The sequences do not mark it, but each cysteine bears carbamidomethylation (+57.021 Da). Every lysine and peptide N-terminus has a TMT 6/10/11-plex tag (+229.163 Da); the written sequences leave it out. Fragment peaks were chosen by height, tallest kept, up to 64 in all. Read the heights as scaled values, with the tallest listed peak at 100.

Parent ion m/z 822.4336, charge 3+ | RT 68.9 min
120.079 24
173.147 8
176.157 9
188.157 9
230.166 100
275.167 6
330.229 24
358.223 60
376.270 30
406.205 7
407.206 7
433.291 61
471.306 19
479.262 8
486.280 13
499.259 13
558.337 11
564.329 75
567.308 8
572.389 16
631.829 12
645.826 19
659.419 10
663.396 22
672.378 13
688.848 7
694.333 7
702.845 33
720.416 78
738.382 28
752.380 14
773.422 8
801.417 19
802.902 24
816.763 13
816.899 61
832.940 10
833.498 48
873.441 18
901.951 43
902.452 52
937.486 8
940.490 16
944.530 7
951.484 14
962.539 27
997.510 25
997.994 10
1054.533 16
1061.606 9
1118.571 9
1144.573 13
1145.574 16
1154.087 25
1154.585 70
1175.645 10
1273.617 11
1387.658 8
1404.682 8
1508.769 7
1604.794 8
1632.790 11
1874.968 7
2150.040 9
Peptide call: QISNERGFENVELGVMGK, probability 99%
Elemental formula: C101[13C]8H179N27[15N]2O33S | Calculated monoisotopic mass: 2464.3150 Da | Backbone bonds with an ion: 15 of 17 | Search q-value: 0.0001 | Neutral mass: 2464.279 Da | Stretches of unproven order: G7-E9
Fragment annotation:
120.079 24 imm(F)
173.147 8 unknown
176.157 9 unknown
188.157 9 unknown
230.166 100 tag ion
275.167 6 unknown
330.229 24 a1
358.223 60 b1
376.270 30 y1
406.205 7 unknown
407.206 7 unknown
433.291 61 y2
471.306 19 b2
479.262 8 b6^2
486.280 13 unknown
499.259 13 b7-17^2
558.337 11 b3
564.329 75 y3
567.308 8 unknown
572.389 16 unknown
631.829 12 unknown
645.826 19 b9^2
659.419 10 unknown
663.396 22 y4
672.378 13 b4
688.848 7 unknown
694.333 7 b10-17^2
702.845 33 b10^2
720.416 78 y5
738.382 28 unknown
752.380 14 b11^2
773.422 8 a5
801.417 19 b5
802.902 24 unknown
816.763 13 precursor-17^3
816.899 61 b12^2
832.940 10 y13^2
833.498 48 y6
873.441 18 b13^2
901.951 43 b14^2
902.452 52 b14^2 isotope
937.486 8 unknown
940.490 16 b6-17
944.530 7 y7-18
951.484 14 b15^2
962.539 27 y7
997.510 25 b7-17
997.994 10 y16^2
1054.533 16 y17^2
1061.606 9 y8
1118.571 9 unknown
1144.573 13 b8-17
1145.574 16 b8-17 isotope
1154.087 25 unknown
1154.585 70 unknown
1175.645 10 y9
1273.617 11 b9-17
1387.658 8 b10-17
1404.682 8 b10
1508.769 7 y12
1604.794 8 a12
1632.790 11 b12
1874.968 7 unknown
2150.040 9 unknown

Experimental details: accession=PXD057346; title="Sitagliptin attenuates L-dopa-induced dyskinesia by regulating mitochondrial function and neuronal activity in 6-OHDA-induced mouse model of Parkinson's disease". Origin (species): Mus musculus. Protease used: trypsin. Instrument: Orbitrap Exploris 240 (fragmentation by HCD).